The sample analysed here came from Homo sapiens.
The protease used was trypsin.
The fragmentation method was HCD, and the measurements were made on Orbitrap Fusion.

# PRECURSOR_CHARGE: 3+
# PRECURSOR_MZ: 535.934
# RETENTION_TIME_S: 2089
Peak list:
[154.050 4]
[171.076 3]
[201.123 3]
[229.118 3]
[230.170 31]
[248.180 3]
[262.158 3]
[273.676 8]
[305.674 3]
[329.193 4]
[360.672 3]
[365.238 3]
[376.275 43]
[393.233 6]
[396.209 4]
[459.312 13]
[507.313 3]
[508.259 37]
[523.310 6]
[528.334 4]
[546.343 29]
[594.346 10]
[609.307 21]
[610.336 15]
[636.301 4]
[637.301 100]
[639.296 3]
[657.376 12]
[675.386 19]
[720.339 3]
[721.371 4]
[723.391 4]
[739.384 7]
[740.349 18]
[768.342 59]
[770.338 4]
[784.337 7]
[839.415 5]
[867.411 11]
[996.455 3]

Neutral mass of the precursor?
1604.780 Da, found by subtracting 1.00728 from the m/z and multiplying the difference by 3.

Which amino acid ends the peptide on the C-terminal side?
Lysine, symbol K.

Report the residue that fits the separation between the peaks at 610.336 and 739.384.
The observed gap, 129.048, agrees with the residue mass of glutamate (E), 129.043.

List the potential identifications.
1) (+229.16)-YDEMVESM(+15.99)K(+229.16) (confidence 99%)

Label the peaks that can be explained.
201.123 = int. VE-CO, 229.118 = int. VE, 230.170 = cleaved tag, 262.158 = y2++, 273.676 = y3-CH4SO++, 305.674 = y3++, 365.238 = a1, 376.275 = y1, 393.233 = b1, 459.312 = y2-CH4SO, 508.259 = b2, 523.310 = y2, 546.343 = y3-CH4SO, 609.307 = a3, 610.336 = y3, 637.301 = b3, 675.386 = y4-CH4SO, 721.371 = y4-H2O, 739.384 = y4, 740.349 = a4, 768.342 = b4, 839.415 = a5, 867.411 = b5, 996.455 = b6